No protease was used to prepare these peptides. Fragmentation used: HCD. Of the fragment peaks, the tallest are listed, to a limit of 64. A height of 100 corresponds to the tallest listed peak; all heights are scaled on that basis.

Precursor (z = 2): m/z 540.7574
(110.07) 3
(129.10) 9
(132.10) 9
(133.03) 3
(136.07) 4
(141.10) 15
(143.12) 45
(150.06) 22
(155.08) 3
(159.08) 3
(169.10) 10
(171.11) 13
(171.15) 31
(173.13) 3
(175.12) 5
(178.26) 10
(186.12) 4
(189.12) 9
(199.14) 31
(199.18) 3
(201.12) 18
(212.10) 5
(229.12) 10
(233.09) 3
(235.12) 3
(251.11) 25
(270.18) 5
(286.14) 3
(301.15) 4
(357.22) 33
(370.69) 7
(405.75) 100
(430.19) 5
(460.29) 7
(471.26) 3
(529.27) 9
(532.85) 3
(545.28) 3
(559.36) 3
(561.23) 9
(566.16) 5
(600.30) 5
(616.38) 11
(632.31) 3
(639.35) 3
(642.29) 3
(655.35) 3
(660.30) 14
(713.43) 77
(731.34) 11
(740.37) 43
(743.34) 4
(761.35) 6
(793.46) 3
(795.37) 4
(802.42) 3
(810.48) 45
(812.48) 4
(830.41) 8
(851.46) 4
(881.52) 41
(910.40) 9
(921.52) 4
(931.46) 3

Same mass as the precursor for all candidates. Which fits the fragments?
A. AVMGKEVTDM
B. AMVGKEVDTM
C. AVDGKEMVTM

Candidate C: AVDGKEMVTM. The b and y ions that match come to 4 for A, 4 for B and 10 for C.

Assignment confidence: firm
Identified fragments:
a2 143.12
y1 150.06
b2 171.11
y2-18 233.09
y2 251.11
b3 286.14
b6 600.30
b7 731.34
y7 795.37
a8 802.42
b8 830.41
y8 910.40
b9 931.46
Probably mixed in: VVAPPGVVVSR [z=2] - y1 175.12, b2 199.14, b3 270.18, y4 460.29, y5 559.36, y6 616.38, y7 713.43, y8 810.48, y9 881.52